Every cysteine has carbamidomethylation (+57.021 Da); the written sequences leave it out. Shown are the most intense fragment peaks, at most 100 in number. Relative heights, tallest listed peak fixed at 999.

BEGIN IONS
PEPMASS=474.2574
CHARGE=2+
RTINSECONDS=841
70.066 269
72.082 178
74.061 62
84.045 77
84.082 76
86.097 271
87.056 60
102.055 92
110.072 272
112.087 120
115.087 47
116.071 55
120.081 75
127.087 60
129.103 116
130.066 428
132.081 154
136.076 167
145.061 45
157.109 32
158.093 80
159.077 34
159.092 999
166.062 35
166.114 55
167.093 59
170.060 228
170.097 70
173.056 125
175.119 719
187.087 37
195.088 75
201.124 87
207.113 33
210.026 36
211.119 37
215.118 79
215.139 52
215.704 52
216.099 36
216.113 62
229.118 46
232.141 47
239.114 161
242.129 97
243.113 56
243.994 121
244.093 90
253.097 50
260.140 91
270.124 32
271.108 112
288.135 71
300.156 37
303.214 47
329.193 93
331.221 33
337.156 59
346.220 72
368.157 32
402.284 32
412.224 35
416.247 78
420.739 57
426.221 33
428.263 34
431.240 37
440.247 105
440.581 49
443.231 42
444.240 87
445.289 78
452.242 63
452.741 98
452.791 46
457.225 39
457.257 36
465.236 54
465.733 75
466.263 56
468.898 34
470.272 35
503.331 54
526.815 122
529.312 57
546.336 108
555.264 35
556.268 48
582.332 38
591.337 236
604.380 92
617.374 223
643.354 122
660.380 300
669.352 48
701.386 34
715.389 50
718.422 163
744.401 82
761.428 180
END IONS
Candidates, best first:
- WTNTVK(carb)R [strong]
Mods: carbamylation on K6
Molecular formula: C41H66N14O12
Theoretical neutral mass: 946.4985 Da
Share of listed intensity explained: 35%
Cleavages seen: 6 of 6
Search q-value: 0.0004
From protein: Uncharacterized protein (NITINOP_1407, A0A0S4KTB7)
Residues: 209-215
Neutral mass: 946.500 Da
Assignments: immonium W at 159.092 | y1+ at 175.119 | y5+ at 660.380 | y6+ at 761.428 | immonium V at 72.082 | y5-NH3+ at 643.354 | immonium R-NH3 at 112.087 | y4+ at 546.336 | y2-NH3+ at 329.193 | a2+ at 260.140 | y6-NH3+ at 744.401 | y1-NH3+ at 158.093 | y3+ at 445.289 | y2+ at 346.220 | b2+ at 288.135 | immonium T at 74.061 | immonium N at 87.056 | y4-NH3+ at 529.312 | y3-NH3+ at 428.263 | b2-H2O+ at 270.124 | y1-H2O+ at 157.109

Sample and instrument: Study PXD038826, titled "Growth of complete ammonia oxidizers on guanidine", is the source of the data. The sample under study is from Candidatus Nitrospira inopinata. Cells lysed in urea/thiourea, reduced with DTT, alkylated with iodoacetamide, trypsin digested, desalted on C18 ZipTips; nanoLC-MS on Q Exactive HF, Orbitrap MS 350-1550 m/z at 120,000 resolution. Digestion: trypsin. The instrument in this experiment was Q Exactive HF; ions were fragmented by HCD.